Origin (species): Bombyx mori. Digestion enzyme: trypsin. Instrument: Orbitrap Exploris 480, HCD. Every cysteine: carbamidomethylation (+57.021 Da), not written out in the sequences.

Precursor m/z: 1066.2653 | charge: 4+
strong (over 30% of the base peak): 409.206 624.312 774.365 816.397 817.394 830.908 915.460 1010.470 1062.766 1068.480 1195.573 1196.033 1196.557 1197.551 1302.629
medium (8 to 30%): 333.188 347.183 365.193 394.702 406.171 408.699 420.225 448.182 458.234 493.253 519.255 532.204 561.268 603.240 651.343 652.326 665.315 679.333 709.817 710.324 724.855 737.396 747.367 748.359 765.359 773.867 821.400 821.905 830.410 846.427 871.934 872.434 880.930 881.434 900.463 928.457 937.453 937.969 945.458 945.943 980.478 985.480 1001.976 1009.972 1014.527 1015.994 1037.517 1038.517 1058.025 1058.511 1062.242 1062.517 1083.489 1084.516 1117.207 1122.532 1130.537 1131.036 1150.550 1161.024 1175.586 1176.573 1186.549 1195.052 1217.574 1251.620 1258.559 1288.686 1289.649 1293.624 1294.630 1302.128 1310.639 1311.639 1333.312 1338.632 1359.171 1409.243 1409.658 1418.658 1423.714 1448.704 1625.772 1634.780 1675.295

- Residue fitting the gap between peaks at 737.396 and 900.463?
  A gap of 163.067 fits tyrosine (Y), residue mass 163.063.

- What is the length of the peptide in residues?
  The peptide is 35 residues long.

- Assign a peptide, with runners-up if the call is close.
  HLNQWHVVCEDKLTIEQIEQEANHICHYLGFSSAR (very strong)

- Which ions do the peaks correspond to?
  {"y3": 333.188, "b3-H2O": 347.183, "b3": 365.193, "b6++": 408.699, "y4": 420.225, "b7++": 458.234, "b4": 493.253, "y9++": 519.255, "y6": 624.312, "b5": 679.333, "b11++": 709.817, "b11++ iso1": 710.324, "y7": 737.396, "b12-NH3++": 765.359, "b12++": 773.867, "b12++ iso1": 774.365, "b6": 816.397, "b13-H2O++": 821.400, "b13-NH3++": 821.905, "b13++": 830.410, "b13++ iso1": 830.908, "b14-H2O++": 871.934, "b14-NH3++": 872.434, "b14++": 880.930, "y8": 900.463, "b7": 915.460, "b15-H2O++": 928.457, "y16++": 945.458, "y17++": 1009.972, "y17++ iso1": 1010.470, "b8": 1014.527, "y9": 1037.517, "y9 iso1": 1038.517, "y19++": 1130.537, "y19++ iso1": 1131.036, "y20-NH3++": 1186.549, "y20++": 1195.052, "y10": 1197.551, "y21++": 1251.620, "y11-NH3": 1293.624, "y11-NH3 iso1": 1294.630, "y22++": 1302.128, "y11": 1310.639, "y11 iso1": 1311.639}

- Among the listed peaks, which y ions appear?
  y3, y4, y6, y7, y8, y9, y10, y11, y16, y17, y19, y20, y21 and y22.